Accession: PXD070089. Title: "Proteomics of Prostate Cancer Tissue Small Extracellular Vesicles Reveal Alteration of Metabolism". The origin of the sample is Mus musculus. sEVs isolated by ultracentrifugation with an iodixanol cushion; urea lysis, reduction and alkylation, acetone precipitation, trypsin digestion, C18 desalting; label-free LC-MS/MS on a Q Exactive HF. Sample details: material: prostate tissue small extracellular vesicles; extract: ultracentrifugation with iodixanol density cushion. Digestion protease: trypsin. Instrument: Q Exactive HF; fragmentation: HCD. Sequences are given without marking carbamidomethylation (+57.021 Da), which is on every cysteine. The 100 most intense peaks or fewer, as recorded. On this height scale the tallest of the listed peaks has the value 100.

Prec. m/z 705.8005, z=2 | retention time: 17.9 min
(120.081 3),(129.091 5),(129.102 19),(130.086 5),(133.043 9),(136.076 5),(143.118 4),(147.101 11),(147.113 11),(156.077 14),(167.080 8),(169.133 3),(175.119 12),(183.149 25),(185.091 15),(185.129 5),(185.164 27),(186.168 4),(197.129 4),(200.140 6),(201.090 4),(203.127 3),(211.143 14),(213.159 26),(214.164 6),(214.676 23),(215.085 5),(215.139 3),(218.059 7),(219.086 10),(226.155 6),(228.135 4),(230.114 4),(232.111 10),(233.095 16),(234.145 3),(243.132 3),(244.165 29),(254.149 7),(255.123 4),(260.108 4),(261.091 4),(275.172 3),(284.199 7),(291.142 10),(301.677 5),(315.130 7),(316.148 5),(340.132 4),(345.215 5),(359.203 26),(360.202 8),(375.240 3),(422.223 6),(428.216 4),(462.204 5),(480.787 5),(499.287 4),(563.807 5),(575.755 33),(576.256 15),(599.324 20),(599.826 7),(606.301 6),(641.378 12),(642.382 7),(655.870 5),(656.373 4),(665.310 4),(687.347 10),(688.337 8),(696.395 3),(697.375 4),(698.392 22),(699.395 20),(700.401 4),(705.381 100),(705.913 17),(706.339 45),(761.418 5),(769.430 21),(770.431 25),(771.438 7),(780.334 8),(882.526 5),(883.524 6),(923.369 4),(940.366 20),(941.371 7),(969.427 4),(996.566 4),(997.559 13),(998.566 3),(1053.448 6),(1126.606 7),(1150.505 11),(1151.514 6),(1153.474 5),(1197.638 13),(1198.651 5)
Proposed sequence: EMPLCDQDSTSK, 0.99
Modifications: only the fixed ones
Monoisotopic mass: 1409.5803 Da
Mass error: +4.4 ppm
Intensity explained: 18%
Bond coverage: 8 of 11
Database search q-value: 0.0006
Protein: Synaptophysin-like protein 2 (Sypl2, O89104)
Position in protein: 92-103
Species: Mus musculus
Observed mass: 1409.586 Da
Cleavage: one end was not made by the enzyme
Order not shown by the fragments: E1-M2, Q7-D8, S9-T10
What each peak is: y1-H2O at 129.102; y1-NH3 at 130.086; imm(C(cam)) at 133.043; y1 at 147.113; a2 at 233.095; y2 at 234.145; b2 at 261.091; b3-H2O at 340.132; y4 at 422.223; y10^2 at 575.755; y10^2 iso1 at 576.256; y6 at 665.310; y7 at 780.334; y8 at 940.366; y8 iso1 at 941.371; y9 at 1053.448; y10 at 1150.505; y10 iso1 at 1151.514